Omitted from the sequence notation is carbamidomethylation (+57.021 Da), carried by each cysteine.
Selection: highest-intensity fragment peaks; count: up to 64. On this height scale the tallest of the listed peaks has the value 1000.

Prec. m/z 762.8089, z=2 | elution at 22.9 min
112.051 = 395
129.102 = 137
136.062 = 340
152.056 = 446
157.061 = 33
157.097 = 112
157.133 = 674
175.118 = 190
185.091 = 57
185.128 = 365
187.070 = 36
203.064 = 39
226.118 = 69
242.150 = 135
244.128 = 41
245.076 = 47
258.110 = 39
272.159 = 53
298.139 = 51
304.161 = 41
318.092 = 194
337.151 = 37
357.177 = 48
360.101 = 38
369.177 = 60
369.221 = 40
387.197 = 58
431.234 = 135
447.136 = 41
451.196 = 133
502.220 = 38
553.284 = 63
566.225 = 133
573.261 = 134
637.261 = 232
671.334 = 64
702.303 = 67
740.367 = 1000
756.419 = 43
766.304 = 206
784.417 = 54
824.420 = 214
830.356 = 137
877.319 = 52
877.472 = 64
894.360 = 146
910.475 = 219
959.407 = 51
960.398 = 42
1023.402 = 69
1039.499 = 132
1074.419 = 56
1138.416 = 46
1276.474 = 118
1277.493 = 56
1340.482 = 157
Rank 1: ALSDDEQEADM(ox)ER
Probability correct: 99%
Modified residues: oxidation on M11
Monoisotopic mass: 1523.6046 Da
Intensity explained: 41%
Backbone bonds with an ion: 11 of 12
Taxon: Phaeocystis antarctica
Neutral mass: 1523.603 Da
Peak identities: 157.133 a2+ | 185.128 b2+ | 637.261 y5+ | 766.304 y6+ | 318.092 internal SDD | 175.118 y1+ | 1340.482 y11+ | 894.360 y7+ | 573.261 y5-CH4SO+ | 566.225 y4+ | 451.196 y3+ | 1023.402 y8+ | 702.303 y6-CH4SO+ | 369.177 b4-H2O+ | 387.197 y3-CH4SO+ | 1074.419 b10+ | 272.159 b3+ | 959.407 b9+ | 1138.416 y9+ | 304.161 y2+ | 447.136 internal SDDE | 502.220 b5+ | 360.101 internal DDE

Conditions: Sample source (organism): Phaeocystis antarctica. The proteins had been digested by trypsin. Spectra from Q Exactive.